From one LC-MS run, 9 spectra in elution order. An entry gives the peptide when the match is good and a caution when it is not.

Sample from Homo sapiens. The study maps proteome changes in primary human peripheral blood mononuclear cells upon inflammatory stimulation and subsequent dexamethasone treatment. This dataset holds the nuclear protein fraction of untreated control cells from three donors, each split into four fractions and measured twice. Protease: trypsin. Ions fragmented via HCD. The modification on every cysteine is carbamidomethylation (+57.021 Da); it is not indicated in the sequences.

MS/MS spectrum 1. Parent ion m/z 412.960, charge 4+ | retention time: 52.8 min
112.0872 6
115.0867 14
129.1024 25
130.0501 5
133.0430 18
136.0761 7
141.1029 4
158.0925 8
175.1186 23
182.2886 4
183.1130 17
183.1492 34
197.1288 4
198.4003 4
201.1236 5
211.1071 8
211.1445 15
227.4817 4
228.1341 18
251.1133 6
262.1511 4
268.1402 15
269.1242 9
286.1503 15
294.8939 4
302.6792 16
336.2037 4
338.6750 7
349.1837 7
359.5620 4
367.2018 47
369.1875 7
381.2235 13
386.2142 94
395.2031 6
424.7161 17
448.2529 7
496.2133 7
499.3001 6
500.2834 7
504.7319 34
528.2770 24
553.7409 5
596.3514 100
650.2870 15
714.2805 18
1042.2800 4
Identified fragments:
y1 +R	175.1186
y2 +S	262.1511
y3 +S	349.1837
y4 +V	448.2529
y5^2 +R	302.6792
y6^2 +E	367.2018
y7^2 +D	424.7161
y8^2 +C	504.7319
b2 +ER	286.1503
b4 +LE	528.2770
y1-17	158.0925
y8-17^2	496.2133
b2-18	268.1402
b2-17	269.1242
b3-18	381.2235
a4	500.2834
immonium R-17	112.0872
immonium C(cam)	133.0430
Sequence: ERLELCDERVSSR
Est. probability: 90%
Theoretical neutral mass: 1647.7999 Da
Species: Homo sapiens
Precursor neutral mass: 1647.811 Da

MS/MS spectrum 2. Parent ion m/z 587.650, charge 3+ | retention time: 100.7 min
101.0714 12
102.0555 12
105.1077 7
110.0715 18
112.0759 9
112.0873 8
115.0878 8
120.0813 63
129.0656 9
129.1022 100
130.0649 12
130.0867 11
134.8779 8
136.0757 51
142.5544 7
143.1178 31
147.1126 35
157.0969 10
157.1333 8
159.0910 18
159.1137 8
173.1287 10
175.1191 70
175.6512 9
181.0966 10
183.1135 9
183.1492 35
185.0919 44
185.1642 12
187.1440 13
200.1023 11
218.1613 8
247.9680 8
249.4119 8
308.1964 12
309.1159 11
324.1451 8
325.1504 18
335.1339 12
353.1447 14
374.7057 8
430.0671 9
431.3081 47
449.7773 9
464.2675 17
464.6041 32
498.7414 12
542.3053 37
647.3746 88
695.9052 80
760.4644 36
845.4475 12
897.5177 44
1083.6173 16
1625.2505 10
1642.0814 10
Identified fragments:
y1 +R	175.1191
y3 +KK	431.3081
y5 +TD	647.3746
y6 +L	760.4644
y7 +H	897.5177
y8 +W	1083.6173
y8^2	542.3053
y11^2 +PPI	695.9052
b4-18	353.1447
internal PPI	308.1964
immonium Q	101.0714
immonium H	110.0715
immonium R-17	112.0873
immonium W	159.0910
Sequence: [Gln->pyro-Glu]-QGTTPPIWHLTDKKR
Est. probability: 90%
Theoretical neutral mass: 1759.9370 Da
Species: Homo sapiens
Precursor neutral mass: 1759.928 Da

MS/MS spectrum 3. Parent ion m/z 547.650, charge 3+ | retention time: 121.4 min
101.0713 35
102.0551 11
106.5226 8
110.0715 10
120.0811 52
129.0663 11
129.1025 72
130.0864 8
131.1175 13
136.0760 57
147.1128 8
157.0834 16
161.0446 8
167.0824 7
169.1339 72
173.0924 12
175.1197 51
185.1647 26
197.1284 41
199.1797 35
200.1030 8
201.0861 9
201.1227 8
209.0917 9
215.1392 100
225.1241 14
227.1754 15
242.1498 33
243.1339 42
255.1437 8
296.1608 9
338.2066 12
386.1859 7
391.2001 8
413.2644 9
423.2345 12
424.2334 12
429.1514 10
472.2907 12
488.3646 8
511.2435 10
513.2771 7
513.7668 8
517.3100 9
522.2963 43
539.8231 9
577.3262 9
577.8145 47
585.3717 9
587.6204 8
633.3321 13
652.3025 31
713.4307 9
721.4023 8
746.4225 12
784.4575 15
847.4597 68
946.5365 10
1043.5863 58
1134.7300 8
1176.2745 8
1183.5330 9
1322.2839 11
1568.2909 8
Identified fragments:
y1 +K	147.1128
y5	633.3321
y6 +I	746.4225
y7 +T	847.4597
y7^2	424.2334
y8 +V	946.5365
y9 +P	1043.5863
y9^2	522.2963
b2 +EL	243.1339
y1-18	129.1025
y1-17	130.0864
y10-18^2	577.3262
y10-17^2	577.8145
b2-18	225.1241
b3-18	338.2066
a1	102.0551
a2	215.1392
immonium Q	101.0713
Sequence: ELLLQPVTISRNEK at M+1
Est. probability: 90%
Theoretical neutral mass: 1638.9305 Da
Species: Homo sapiens
Precursor neutral mass: 1639.928 Da (M+1 peak)

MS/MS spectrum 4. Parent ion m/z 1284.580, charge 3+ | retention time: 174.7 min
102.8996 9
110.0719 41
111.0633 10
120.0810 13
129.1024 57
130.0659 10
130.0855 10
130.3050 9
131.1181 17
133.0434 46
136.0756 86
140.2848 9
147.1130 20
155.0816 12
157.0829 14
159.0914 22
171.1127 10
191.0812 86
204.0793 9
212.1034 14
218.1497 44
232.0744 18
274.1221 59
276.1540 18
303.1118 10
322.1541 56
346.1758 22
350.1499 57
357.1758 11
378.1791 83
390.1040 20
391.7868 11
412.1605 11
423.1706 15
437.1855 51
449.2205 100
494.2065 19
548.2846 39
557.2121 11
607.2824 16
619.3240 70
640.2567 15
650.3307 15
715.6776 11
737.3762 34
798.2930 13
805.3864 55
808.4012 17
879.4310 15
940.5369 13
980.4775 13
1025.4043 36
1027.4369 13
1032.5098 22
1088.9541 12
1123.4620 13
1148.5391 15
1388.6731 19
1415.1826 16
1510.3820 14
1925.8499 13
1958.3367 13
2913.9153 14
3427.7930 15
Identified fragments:
y1 +K	147.1130
y2 +A	218.1497
y3 +C	378.1791
y4 +A	449.2205
y5 +V	548.2846
y6 +A	619.3240
y8 +AD	805.3864
y10 +NI	1032.5098
y13 +LQD	1388.6731
b2 +YW	350.1499
b8	1025.4043
y1-18	129.1024
y1-17	130.0855
a2	322.1541
internal PG	155.0816
internal AV	171.1127
internal AC-28	204.0793
internal AC	232.0744
internal ACA	303.1118
internal LQD	357.1758
internal CND	390.1040
immonium H	110.0719
immonium C(cam)	133.0434
immonium Y	136.0756
immonium W	159.0914
Sequence: YWCNDGKTPGAVN[Deamidated]ACHLSCSALLQDNIADAVACAK
Est. probability: 75%
Close rivals: YWCNDGKTPGAVNACHLSCSALLQDNIADAVACAK at M+1 [5%]
Species: Homo sapiens
Precursor neutral mass: 3850.718 Da

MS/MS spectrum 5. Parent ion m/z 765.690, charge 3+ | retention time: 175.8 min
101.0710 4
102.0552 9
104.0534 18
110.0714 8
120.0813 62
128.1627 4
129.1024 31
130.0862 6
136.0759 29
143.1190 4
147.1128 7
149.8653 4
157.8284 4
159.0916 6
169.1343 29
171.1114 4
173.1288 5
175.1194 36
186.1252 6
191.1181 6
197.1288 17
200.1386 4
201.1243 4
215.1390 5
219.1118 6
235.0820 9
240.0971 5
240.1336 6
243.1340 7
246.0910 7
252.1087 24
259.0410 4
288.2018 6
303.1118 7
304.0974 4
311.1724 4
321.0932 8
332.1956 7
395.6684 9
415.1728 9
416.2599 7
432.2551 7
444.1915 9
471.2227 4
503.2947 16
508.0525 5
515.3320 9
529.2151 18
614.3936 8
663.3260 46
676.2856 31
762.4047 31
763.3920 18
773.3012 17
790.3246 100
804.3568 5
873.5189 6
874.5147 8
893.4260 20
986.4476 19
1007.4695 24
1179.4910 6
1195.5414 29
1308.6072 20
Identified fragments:
y1 +R	175.1194
y2 +L	288.2018
y4 +GS	432.2551
y5 +A	503.2947
y6 +C	663.3260
y7 +V	762.4047
y8 +M	893.4260
y9 +N	1007.4695
y11 +GM	1195.5414
y12 +I	1308.6072
b2 +NH	252.1087
b3 +Y	415.1728
b4 +N	529.2151
b5 +F	676.2856
b6 +N	790.3246
b6^2	395.6684
b7^2 +P	444.1915
b8 +V	986.4476
b2-17	235.0820
b6-17	773.3012
internal IG-28	143.1190
internal PV-28	169.1343
internal IG	171.1114
internal SL-28	173.1288
internal PV	197.1288
internal SL	201.1243
internal MN	246.0910
internal GMN	303.1118
internal NPV	311.1724
immonium M	104.0534
immonium H	110.0714
immonium F	120.0813
immonium Y	136.0759
Sequence: NHYNFNPVIGMNMVCAGSLR at M+1
Est. probability: 90%
Theoretical neutral mass: 2293.0554 Da
Species: Homo sapiens
Precursor neutral mass: 2294.048 Da (M+1 peak)

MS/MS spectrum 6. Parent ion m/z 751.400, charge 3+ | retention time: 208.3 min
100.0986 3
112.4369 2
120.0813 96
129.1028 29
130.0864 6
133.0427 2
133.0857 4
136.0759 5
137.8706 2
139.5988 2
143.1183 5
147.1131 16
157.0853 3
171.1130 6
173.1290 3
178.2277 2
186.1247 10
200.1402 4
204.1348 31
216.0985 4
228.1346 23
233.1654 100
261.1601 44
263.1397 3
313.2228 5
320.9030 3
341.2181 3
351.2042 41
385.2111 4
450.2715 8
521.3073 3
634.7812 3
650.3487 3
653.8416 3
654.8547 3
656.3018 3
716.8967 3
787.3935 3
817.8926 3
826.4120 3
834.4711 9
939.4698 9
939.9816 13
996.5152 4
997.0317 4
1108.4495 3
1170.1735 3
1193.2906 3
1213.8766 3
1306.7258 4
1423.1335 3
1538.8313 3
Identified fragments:
y1 +K	147.1131
y2 +G	204.1348
y3 +F	351.2042
y4 +V	450.2715
y5 +A	521.3073
y6 +E	650.3487
y8 +AL	834.4711
y15^2	826.4120
y18^2 +GGL	939.9816
y19^2 +I	996.5152
b2 +LF	261.1601
y1-18	129.1028
y1-17	130.0864
y2-18	186.1247
y15-17^2	817.8926
a2	233.1654
internal IG-28	143.1183
internal IG	171.1130
internal KA	200.1402
internal TN	216.0985
internal IGG	228.1346
internal KAL	313.2228
internal IGGL	341.2181
internal ALEA	385.2111
immonium F	120.0813
Sequence: LFIGGLN[Deamidated]TETNEKALEAVFGK
Est. probability: 55%
Close rivals: LFIGGLNTETN[Deamidated]EKALEAVFGK [45%]
The doubt is over which residue is modified.
Species: Homo sapiens
Precursor neutral mass: 2251.178 Da

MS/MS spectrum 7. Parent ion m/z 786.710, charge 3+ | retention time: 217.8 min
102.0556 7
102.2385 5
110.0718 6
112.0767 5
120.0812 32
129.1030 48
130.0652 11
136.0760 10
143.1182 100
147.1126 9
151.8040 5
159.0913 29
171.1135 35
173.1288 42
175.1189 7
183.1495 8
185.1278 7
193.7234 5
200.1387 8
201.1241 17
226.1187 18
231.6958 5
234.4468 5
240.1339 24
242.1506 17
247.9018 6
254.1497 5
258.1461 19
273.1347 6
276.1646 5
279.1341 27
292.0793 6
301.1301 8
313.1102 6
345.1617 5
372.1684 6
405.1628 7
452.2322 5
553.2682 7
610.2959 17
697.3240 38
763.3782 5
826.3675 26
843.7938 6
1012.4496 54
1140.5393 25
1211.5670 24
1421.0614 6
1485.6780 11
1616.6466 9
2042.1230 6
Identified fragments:
y1 +R	175.1189
y2 +T	276.1646
y4 +YN	553.2682
y5 +G	610.2959
y6 +S	697.3240
y7 +E	826.3675
y8 +W	1012.4496
y9 +K	1140.5393
y10 +A	1211.5670
b2 +GI	171.1135
b3 +S	258.1461
b3-18	240.1339
a2	143.1182
internal IS-28	173.1288
internal LA	185.1278
internal AK	200.1387
internal IS	201.1241
internal NW-28	273.1347
internal MC	292.0793
internal NW	301.1301
internal ANW	372.1684
internal MCL	405.1628
immonium E	102.0556
immonium Y	136.0760
immonium W	159.0913
Sequence: GISLANWMCLAKWESGYNTR at M+1
Est. probability: 85%
Theoretical neutral mass: 2356.1093 Da
Species: Homo sapiens
Precursor neutral mass: 2357.108 Da (M+1 peak)

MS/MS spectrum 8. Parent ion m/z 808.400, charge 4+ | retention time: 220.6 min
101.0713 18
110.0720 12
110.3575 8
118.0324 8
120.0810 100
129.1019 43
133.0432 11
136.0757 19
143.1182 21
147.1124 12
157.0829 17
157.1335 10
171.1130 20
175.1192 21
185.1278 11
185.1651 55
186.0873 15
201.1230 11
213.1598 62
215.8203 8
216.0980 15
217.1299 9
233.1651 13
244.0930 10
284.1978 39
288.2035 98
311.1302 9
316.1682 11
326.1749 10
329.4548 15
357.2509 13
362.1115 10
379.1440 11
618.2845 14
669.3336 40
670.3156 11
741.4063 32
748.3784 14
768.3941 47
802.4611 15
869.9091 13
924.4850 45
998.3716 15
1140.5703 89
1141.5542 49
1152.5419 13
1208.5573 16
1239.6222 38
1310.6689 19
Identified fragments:
y1 +R	175.1192
y2 +L	288.2035
y5 +HED	669.3336
y6 +V	768.3941
y8 +GV	924.4850
y10 +SE	1140.5703
y11 +V	1239.6222
y12 +A	1310.6689
y14^2 +AN	748.3784
y16^2 +EN	869.9091
b2 +LV	213.1598
b3 +A	284.1978
a2	185.1651
internal VA-28	143.1182
internal AL-28	157.1335
internal VA	171.1130
internal AL	185.1278
internal NA	186.0873
internal EN-28	216.0980
internal EN	244.0930
internal PFA	316.1682
internal AFC	379.1440
immonium H	110.0720
immonium F	120.0810
immonium C(cam)	133.0432
Sequence: LVAFCPFASSQ[Deamidated]VALENANAVSEGVVHEDLR
Est. probability: 55%
Close rivals: LVAFCPFASSQVALEN[Deamidated]ANAVSEGVVHEDLR [30%]; LVAFCPFASSQVALENANAVSEGVVHEDLR at M+1 [5%]
Species: Homo sapiens
Precursor neutral mass: 3229.571 Da

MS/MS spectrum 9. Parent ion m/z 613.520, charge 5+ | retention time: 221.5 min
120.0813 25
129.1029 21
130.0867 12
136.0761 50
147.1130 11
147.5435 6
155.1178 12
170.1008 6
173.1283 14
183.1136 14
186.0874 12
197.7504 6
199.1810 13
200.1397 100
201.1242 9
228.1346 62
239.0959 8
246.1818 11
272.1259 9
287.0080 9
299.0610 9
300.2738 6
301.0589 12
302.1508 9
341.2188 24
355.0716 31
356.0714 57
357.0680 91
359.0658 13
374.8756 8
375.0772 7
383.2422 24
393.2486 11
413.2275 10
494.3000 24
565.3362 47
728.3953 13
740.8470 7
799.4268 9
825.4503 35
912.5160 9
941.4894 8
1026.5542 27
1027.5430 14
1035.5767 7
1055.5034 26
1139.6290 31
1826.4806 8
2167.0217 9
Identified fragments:
y1 +K	147.1130
y2 +V	246.1818
y3 +F	393.2486
y4 +T	494.3000
y5 +A	565.3362
y6 +Y	728.3953
y7 +P	825.4503
y7^2	413.2275
y9 +DD	1055.5034
b2 +NI	228.1346
b3 +I	341.2188
b9	1026.5542
b10 +I	1139.6290
y1-18	129.1029
y1-17	130.0867
a2	200.1397
internal TV-28	173.1283
internal TV-18	183.1136
internal TV	201.1242
internal VGD	272.1259
immonium F	120.0813
immonium Y	136.0761
Sequence: NIILEEGKEILVGDVGQ[Deamidated]TVDDPYATFVK
Est. probability: 75%
Close rivals: NIILEEGKEILVGDVGQTVDDPYATFVK at M+1 [15%]
Either deamidation, or the instrument picked a heavier isotope.
Species: Homo sapiens
Precursor neutral mass: 3062.564 Da